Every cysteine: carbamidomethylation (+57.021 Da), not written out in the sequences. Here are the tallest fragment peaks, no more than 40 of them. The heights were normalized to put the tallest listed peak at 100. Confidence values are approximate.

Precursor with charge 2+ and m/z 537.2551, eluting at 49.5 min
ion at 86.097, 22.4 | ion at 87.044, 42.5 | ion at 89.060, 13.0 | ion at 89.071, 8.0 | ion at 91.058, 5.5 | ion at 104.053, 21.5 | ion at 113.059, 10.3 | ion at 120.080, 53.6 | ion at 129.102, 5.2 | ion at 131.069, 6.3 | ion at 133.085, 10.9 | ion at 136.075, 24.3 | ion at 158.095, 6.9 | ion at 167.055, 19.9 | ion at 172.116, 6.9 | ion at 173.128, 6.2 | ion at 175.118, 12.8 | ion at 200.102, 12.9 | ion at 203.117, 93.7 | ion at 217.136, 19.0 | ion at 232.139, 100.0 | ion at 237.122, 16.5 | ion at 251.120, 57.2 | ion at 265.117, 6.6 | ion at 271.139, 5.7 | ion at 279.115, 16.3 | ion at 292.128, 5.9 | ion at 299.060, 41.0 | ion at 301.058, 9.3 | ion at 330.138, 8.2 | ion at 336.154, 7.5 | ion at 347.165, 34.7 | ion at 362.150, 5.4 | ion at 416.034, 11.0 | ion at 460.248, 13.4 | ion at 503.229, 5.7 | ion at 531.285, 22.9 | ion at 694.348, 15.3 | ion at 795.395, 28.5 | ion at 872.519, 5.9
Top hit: FMTYAIN[Deamidated]GR
Conf.: 99%
Also possible: none found
Calculated monoisotopic mass: 1072.5012 Da; Explained intensity: 57%; Bonds covered: 7 of 8; Protein match: Aspartate 1-decarboxylase (panD, A0A0K2GFT2); Location: 55-63; Protein's organism: Nitrospira moscoviensis; Neutral mass: 1072.496 Da; Order not fixed by the main ion series: F1-M2
Peak labels: y2 232.14; a2 251.12; imm. F 120.08; y3 347.17; y7 795.40; imm. Y 136.08; y5 531.29; imm. L/I 86.10; imm. M 104.05; int TY-CO 237.12; b2 279.12; y6 694.35; y4 460.25; y1 175.12; y3-NH3 330.14; int TYA 336.15; int TY 265.12; b3-H2O 362.15

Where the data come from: Taxonomy: Nitrospira moscoviensis. Sample conditions: run type: fraction series; strain: M-1; genome: NZ_CP011801.1; material: cells; medium: NOB mineral salts medium with nitrite; setting: membrane bioreactor, steady state; extract: soluble protein fraction, high pH reversed-phase fractionated; fraction: high pH fraction 5. Digestion enzyme: trypsin. MS/MS acquired on Q Exactive.